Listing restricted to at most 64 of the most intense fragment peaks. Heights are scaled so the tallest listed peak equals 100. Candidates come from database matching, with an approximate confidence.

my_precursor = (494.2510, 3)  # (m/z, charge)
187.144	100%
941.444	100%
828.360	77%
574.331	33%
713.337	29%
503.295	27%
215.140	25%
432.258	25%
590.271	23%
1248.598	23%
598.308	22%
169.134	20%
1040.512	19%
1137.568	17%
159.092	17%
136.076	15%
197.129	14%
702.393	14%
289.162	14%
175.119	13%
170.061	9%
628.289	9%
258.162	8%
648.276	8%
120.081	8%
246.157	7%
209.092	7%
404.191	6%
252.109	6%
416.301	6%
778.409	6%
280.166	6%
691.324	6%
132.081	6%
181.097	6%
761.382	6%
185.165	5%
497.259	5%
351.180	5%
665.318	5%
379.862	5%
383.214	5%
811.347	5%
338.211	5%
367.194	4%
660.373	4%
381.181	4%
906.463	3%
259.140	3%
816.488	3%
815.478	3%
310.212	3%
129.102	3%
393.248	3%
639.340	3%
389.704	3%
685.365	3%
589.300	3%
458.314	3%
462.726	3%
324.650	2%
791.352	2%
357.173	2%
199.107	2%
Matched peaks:
  175.119 y1
  246.157 y2
  383.214 y3
  497.259 y4
  598.308 y5
  713.337 y6
  357.173 y6++
  828.360 y7
  941.444 y8
  1040.512 y9
  1137.568 y10
  379.862 y10+++
  215.140 b2
  1248.598 y11-H2O
  197.129 b2-H2O
  187.144 a2
  252.109 internal-NH
  310.212 internal-PVL
Peptide: TIEPVLDDTNHAR
ID confidence: very strong
Share of listed intensity explained: 57%; Cleavages seen: 11 of 12; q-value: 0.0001; Protein's organism: Trichoplusia ni; Order taken from the database: T1-I2

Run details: Organisms in this study: Spodoptera frugiperda and Trichoplusia ni. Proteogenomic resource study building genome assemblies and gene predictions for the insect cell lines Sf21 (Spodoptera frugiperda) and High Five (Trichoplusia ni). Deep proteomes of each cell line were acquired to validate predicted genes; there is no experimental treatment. Conditions of this sample: strain: High Five; material: cells; extract: tryptic peptides, high pH reversed-phase prefractionated; method: MaxQuant Andromeda peak list, HCD FTMS. Proteolysis: trypsin. The software merged each recognised isotope cluster into one peak at charge 1.